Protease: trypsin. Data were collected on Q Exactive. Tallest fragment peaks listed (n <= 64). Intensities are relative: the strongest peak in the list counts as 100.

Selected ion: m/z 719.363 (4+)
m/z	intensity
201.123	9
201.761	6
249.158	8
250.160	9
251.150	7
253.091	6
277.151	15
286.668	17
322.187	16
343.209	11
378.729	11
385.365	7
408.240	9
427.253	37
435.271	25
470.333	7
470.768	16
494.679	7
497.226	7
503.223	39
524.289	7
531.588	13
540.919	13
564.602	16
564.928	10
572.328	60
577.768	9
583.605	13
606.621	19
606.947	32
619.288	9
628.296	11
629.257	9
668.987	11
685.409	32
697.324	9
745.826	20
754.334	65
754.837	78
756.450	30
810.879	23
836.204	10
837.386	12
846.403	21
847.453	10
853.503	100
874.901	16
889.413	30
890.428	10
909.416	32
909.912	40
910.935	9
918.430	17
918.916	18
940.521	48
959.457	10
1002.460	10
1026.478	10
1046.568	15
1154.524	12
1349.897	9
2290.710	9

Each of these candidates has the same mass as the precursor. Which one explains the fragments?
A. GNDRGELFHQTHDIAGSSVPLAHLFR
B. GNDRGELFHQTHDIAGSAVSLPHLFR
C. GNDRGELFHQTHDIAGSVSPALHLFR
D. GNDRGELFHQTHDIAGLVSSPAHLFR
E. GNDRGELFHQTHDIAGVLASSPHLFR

C (GNDRGELFHQTHDIAGSVSPALHLFR). Ion types: b and y; matched: 23 for A, 19 for B, 27 for C, 18 for D and 18 for E.

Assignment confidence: confident, 99%
Peak identities: 251.150 -> int(LH), 253.091 -> int(HD), 286.668 -> y4++, 322.187 -> y2+, 343.209 -> y5++, 378.729 -> y6++, 427.253 -> y7++, 435.271 -> y3+, 470.768 -> y8++, 503.223 -> b13+++, 540.919 -> b14+++, 564.602 -> b15+++, 572.328 -> y4+, 577.768 -> b10++, 583.605 -> b16+++, 619.288 -> b11-H2O++, 628.296 -> b11++, 629.257 -> b6+, 685.409 -> y5+, 745.826 -> b13-NH3++, 754.334 -> b13++, 754.837 -> b13++ 13C, 756.450 -> y6+, 810.879 -> b14++, 837.386 -> b15-H2O++, 846.403 -> b15++, 853.503 -> y7+, 874.901 -> b16++, 889.413 -> b8+, 909.416 -> b17-H2O++, 909.912 -> b17-NH3++, 918.430 -> b17++, 940.521 -> y8+, 959.457 -> b18-NH3++, 1002.460 -> b19-H2O++, 1026.478 -> b9+, 1154.524 -> b10+